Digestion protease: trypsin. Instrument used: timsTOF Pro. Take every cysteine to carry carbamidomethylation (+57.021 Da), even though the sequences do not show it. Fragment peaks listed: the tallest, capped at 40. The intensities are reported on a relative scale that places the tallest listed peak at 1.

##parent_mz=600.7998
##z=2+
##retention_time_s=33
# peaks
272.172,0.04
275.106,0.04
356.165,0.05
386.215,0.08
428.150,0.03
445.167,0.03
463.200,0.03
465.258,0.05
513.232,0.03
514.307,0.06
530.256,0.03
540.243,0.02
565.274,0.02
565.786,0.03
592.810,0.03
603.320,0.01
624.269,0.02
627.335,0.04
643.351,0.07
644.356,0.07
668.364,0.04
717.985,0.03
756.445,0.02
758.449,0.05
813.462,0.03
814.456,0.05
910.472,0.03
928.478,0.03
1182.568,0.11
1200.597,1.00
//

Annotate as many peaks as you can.
272.172 [y2], 386.215 [y3], 514.307 [y4], 643.351 [y5], 756.445 [y6], 813.462 [y7], 565.274 [y10^2], 445.167 [b5], 910.472 [y8-17], 540.243 [b6-18], 1200.597 [p]

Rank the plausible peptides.
ASDNGIEKNPR
Conf.: 99%
Lower-ranked matches: nothing close

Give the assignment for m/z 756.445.
It is y6 at m/z 756.445: the last 6 residues (IEKNPR), charge 1+.

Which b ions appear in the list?
b5.

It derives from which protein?
RagB/SusD family nutrient uptake outer membrane protein (BKM63_17865, A0A1J7BQ61), residues 485 to 495; number of other genes with the same peptide: 1.

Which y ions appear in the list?
y2, y3, y4, y5, y6, y7 and y10.